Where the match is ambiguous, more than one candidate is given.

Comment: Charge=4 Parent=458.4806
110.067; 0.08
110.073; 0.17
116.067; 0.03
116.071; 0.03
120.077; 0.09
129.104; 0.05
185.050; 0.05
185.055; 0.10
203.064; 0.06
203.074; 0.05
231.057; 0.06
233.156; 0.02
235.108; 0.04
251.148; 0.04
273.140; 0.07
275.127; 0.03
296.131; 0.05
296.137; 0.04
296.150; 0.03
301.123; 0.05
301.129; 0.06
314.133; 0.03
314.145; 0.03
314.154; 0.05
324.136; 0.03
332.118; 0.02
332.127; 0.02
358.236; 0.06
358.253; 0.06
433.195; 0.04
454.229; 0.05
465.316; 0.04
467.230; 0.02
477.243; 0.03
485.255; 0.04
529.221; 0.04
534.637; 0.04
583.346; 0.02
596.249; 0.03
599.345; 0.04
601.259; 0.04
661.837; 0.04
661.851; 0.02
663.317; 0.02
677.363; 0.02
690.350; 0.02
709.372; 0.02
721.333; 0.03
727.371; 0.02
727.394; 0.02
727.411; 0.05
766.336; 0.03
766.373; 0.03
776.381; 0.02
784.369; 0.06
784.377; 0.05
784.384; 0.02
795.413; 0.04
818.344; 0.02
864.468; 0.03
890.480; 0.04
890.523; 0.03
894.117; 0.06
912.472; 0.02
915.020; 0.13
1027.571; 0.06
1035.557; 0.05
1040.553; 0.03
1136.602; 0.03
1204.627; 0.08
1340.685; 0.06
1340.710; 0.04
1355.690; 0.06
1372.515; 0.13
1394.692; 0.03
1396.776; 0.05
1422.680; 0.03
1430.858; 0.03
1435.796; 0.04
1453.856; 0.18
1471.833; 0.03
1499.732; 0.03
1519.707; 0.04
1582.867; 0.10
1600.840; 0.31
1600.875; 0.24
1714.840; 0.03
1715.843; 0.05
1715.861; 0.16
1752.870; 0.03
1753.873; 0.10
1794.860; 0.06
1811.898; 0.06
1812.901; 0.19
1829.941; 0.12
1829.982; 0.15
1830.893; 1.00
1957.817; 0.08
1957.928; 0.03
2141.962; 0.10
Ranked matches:
#1 DDFLHYKKGIYHHTG (0.99)
Modifications: none
Precursor error: +4.6 ppm
Explained intensity: 37%
Bonds covered: 9 of 14
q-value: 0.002
Protein: Dipeptidyl peptidase 1 (CTSC, P53634)
Measured neutral mass: 1829.893 Da
Stretches of unproven order: H5-Y6, I10-H12, H13-G15
Interpreted peaks: {"314.145": "y3", "727.371": "y6", "784.377": "y7", "912.472": "y8", "1040.553": "y9", "1340.685": "y11", "727.394": "y12++", "485.255": "y12+++", "1600.840": "y13", "1715.861": "y14", "231.057": "b2", "296.137": "y3-H2O", "433.195": "y4-H2O", "596.249": "y5-H2O", "766.373": "y7-H2O", "661.837": "y11-H2O++", "1435.796": "y12-H2O", "1582.867": "y13-H2O", "1499.732": "b12-H2O", "203.064": "a2", "454.229": "p-NH3++++", "1830.893": "p", "110.073": "immonium H"}

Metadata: Organism(s): Homo sapiens. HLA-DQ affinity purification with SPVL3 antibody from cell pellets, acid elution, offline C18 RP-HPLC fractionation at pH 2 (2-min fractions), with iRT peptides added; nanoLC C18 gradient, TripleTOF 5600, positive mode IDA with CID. Sample details: run type: fraction series; strain: IHW09063; material: HLA-homozygous B lymphoblastoid cells; medium: RPMI with 15% fetal bovine serum and sodium pyruvate; extract: HLA-DQ-bound peptides (SPVL3 antibody affinity eluate); fraction: RP-HPLC fraction 18. No protease digestion was performed before the peptides were measured. The instrument was TripleTOF 5600.